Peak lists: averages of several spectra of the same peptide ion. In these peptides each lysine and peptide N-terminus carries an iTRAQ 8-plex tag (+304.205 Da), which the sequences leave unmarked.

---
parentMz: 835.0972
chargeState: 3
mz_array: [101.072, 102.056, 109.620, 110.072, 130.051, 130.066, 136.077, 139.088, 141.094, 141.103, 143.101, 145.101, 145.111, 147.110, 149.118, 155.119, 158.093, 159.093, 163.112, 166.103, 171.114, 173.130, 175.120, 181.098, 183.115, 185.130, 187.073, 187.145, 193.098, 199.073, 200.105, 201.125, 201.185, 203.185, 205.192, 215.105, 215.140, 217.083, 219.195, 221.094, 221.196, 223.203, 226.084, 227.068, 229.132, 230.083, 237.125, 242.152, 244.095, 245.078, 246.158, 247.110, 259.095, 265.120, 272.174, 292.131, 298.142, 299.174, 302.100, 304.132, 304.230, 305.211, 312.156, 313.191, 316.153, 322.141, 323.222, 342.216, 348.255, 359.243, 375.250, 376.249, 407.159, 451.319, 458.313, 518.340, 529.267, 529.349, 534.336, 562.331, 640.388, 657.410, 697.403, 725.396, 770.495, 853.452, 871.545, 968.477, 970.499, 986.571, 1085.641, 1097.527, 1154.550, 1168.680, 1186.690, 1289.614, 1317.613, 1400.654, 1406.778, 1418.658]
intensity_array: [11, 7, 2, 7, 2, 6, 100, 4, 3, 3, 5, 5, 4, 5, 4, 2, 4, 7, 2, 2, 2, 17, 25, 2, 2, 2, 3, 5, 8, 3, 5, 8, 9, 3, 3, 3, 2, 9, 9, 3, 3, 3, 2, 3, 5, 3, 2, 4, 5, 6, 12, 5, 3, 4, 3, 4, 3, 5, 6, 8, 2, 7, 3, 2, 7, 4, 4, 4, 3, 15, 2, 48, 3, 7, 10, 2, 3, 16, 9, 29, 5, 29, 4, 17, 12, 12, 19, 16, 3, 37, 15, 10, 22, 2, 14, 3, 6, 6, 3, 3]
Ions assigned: 175.12 [y1 +R], 246.16 [y2 +A], 359.24 [y3 +L], 458.31 [y4 +V], 529.35 [y5 +A], 657.41 [y6 +Q], 770.50 [y7 +I], 871.55 [y8 +T], 986.57 [y9 +D], 1085.64 [y10 +V], 1186.69 [y11 +T], 1406.78 [y13 +GY], 376.25 [b1 +A], 562.33 [b2 +W], 725.40 [b3 +Y], 853.45 [b4 +Q], 968.48 [b5 +D], 1097.53 [b6 +E], 1154.55 [b7 +G], 1317.61 [b8 +Y], 1418.66 [b9 +T], 158.09 [y1-NH3], 229.13 [y2-NH3], 342.22 [y3-NH3], 640.39 [y6-NH3], 1168.68 [y11-H2O], 1400.65 [b9-H2O], 348.26 [a1], 534.34 [a2], 697.40 [a3], 1289.61 [a8], 171.11 [int(AV)], 173.13 [int(TV-CO)], 183.12 [int(TV-H2O)], 185.13 [int(LA)], 187.07 [int(EG)], 187.15 [int(TI-CO)], 193.10 [int(GY-CO)], 199.07 [int(DT-H2O)], 200.11 [int(QA)], 201.13 [int(TV)], 215.11 [int(VD)], 215.14 [int(TI)], 217.08 [int(DT)], 221.09 [int(GY)], 227.07 [int(DE-H2O)], 237.13 [int(YT-CO)], 242.15 [int(IQ)], 244.10 [int(QD)], 245.08 [int(DE)], 247.11 [int(YT-H2O)], 265.12 [int(YT)], 292.13 [int(YQ)], 298.14 [int(TVD-H2O)], 299.17 [int(QAV)], 302.10 [int(DEG)], 304.13 [int(GYT-H2O)], 313.19 [int(IQA)], 316.15 [int(TVD)], 322.14 [int(GYT)], 407.16 [int(YQD)], 101.07 [Q immonium], 102.06 [E immonium], 136.08 [Y immonium], 159.09 [W immonium], 305.21 [intact tag]
Proposed sequence: AWYQDEGYTVDTIQAVLAR
Estimated probability: 99%
Other candidates: n/a
Modified residues: only the fixed ones | Chemical formula: C106[13C]7H171N28[15N]O35 | Theoretical neutral mass: 2502.2698 Da | Bond coverage: 18 of 18 | Residues the ladder does not order: none

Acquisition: This one is from Escherichia coli. Fragmented by HCD.